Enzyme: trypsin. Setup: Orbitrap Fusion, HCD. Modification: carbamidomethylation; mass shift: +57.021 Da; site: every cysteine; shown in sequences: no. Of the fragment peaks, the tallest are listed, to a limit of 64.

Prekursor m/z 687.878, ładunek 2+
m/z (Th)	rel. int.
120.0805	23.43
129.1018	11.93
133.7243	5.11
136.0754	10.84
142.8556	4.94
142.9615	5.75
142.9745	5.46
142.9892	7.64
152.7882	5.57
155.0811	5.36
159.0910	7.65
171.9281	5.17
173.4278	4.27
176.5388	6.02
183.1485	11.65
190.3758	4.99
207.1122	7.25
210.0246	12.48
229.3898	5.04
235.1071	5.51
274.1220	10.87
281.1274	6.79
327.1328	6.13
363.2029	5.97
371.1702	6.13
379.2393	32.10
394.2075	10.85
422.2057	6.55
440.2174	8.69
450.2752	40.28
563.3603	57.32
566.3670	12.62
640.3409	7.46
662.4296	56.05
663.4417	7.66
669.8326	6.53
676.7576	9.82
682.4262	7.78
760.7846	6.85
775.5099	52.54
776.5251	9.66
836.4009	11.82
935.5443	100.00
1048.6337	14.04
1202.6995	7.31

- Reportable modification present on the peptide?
  Yes, a heavy SILAC label on R13.

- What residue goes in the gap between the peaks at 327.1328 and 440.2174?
  Delta = 113.0846; match: leucine or isoleucine (L/I) (residue mass 113.0841).

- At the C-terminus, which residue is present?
  R (arginine).

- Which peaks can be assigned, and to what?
  379.2393	y3
450.2752	y4
563.3603	y5
662.4296	y6
775.5099	y7
935.5443	y8
1048.6337	y9
1202.6995	y11
327.1328	b4
440.2174	b5
422.2057	b5-H2O
155.0811	int GP
274.1220	int IC

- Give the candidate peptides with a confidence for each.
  {"GDGPICLVLAPTR(+6.02)": "confident"}